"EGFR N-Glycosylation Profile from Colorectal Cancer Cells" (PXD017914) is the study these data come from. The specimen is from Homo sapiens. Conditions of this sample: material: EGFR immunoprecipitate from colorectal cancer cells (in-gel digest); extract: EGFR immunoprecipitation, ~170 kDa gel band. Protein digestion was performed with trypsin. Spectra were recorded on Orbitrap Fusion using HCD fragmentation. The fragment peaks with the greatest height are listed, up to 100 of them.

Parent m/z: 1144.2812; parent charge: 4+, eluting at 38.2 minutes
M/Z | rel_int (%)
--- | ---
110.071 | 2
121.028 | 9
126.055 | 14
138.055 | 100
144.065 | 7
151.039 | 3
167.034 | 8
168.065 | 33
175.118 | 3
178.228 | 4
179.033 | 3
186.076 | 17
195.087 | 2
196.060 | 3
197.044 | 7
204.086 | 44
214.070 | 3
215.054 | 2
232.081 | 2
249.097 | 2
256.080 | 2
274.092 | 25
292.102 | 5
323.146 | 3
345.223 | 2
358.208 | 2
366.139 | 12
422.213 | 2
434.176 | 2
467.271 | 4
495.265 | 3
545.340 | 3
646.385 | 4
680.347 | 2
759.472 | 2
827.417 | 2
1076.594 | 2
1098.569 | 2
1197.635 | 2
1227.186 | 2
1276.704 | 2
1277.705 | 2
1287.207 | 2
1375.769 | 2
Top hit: no reliable match